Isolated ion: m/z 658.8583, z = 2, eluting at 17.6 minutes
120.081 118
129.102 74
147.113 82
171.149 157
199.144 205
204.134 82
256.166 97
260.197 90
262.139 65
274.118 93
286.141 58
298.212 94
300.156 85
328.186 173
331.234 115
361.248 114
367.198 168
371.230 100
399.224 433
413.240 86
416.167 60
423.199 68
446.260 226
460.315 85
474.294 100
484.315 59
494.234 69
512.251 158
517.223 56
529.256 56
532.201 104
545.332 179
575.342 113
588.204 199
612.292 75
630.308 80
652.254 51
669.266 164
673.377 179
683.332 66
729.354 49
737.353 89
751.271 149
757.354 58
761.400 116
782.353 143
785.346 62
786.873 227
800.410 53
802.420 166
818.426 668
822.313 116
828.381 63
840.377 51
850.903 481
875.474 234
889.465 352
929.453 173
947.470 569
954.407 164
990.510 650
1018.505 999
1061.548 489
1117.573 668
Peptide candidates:
* AALATSEQALVDK	0.99
Monoisotopic mass: 1315.6983 Da; Share of listed intensity explained: 25%; Precursor neutral mass: 1315.702 Da
Peak annotations: 990.510 [y9], 1061.548 [y10], 399.224 [int. ALVD], 889.465 [y8], 545.332 [y5], 328.186 [int. LVD], 802.420 [y7], 474.294 [y4], 256.166 [b3], 147.113 [y1], 129.102 [y1-18], 262.139 [y2]
Likely interfering peptide: VVVAEGGEDVTIK [z=2] - 199.144 [b2], 260.197 [y2], 298.212 [b3], 361.248 [y3], 460.315 [y4], 575.342 [y5], 761.400 [y7], 818.426 [y8], 947.470 [y9], 1018.505 [y10], 1117.573 [y11]

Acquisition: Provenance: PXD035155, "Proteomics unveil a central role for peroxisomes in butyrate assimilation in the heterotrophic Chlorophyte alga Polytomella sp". Species sampled: Polytomella sp. SAG 198.80. The study asks which metabolic pathways let the non-photosynthetic green alga Polytomella sp. assimilate butyrate, a volatile fatty acid found in dark fermentation effluents. Cells were grown on acetate or butyrate at 1 gC/L, sampled in exponential phase and compared by label-free quantitative proteomics, with three biological replicates per carbon source. Conditions of this sample: strain: SAG 198.80; material: cells; medium: HBP medium with butyrate (1 gC/L); time: exponential growth phase. Proteins were cut into peptides with trypsin. Acquired on Q Exactive HF.